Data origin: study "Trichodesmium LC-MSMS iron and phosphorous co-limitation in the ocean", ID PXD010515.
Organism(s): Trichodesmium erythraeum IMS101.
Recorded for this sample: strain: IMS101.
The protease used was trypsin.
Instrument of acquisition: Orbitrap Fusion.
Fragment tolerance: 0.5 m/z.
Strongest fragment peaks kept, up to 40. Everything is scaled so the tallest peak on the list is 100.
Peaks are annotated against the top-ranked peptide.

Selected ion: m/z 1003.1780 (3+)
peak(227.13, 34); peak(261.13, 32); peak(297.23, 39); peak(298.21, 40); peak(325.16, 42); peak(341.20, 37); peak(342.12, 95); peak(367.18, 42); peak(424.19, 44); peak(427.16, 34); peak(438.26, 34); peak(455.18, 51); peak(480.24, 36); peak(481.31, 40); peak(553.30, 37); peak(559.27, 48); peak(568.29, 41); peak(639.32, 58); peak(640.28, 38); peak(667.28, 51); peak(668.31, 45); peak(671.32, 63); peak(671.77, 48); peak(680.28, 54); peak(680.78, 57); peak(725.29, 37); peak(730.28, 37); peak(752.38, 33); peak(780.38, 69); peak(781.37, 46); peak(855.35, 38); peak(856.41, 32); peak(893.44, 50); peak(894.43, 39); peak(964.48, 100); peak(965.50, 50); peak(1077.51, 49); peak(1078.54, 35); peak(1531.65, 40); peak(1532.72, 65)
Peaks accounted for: 261.13 y3, 297.23 a3, 325.16 b3, 424.19 y4, 553.30 y5, 559.27 b10²⁺, 568.29 b16³⁺, 667.28 y6, 780.38 y7, 893.44 y8, 964.48 y9, 965.50 y9 13C, 1077.51 y10, 1078.54 y10 13C, 1531.65 y14
Possible identities:
- LPNTHLVM(+15.99)HGSSSVPEDLLAIINEYGGK | 90%
Modifications: oxidation on M8
Molecular formula: C132H211N35O43S
Error: +0.0 ppm
Matched intensity: 39%
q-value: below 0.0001
Measured neutral mass: 3006.512 Da
Order not fixed by the main ion series: L1-N3, T4-G10, S11-V14, P15-E16, D17-L18, G26-K28